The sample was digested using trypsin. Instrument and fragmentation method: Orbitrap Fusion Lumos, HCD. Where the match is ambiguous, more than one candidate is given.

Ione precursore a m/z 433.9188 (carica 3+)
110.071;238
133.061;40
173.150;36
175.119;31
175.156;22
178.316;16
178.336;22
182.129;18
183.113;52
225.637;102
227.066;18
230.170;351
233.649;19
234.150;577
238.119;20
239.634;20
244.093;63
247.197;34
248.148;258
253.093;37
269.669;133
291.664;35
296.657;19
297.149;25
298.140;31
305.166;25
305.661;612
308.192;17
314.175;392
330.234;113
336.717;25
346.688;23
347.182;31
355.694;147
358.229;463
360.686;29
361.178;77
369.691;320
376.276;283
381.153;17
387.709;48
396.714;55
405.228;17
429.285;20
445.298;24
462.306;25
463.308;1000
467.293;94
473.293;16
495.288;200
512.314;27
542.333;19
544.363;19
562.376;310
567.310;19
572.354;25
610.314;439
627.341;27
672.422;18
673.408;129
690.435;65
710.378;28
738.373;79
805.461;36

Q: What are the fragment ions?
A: 376.276 y1 +K(+229.16), 463.308 y2 +S, 562.376 y3 +V, 690.435 y4 +Q, 805.461 y5 +D, 358.229 b1 +(+229.16)-Q, 495.288 b2 +H, 248.148 b2++, 610.314 b3 +D, 305.661 b3++, 738.373 b4 +Q, 369.691 b4++, 445.298 y2-H2O, 544.363 y3-H2O, 672.422 y4-H2O, 673.408 y4-NH3, 336.717 y4-H2O++, 239.634 b2-NH3++, 296.657 b3-H2O++, 297.149 b3-NH3++, 360.686 b4-H2O++, 361.178 b4-NH3++, 330.234 a1, 467.293 a2, 710.378 a4, 244.093 int DQ, 253.093 int HD, 381.153 int HDQ, 110.071 imm(H), 230.170 whole tag

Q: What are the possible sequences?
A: (+229.16)-QHDQVSK(+229.16)
Match probability: 99%

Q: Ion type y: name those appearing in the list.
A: y1, y2, y3, y4 and y5.

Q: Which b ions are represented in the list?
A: b1, b2, b3 and b4.

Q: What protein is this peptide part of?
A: Ankycorbin (RAI14, Q9P0K7), residues 255 to 261.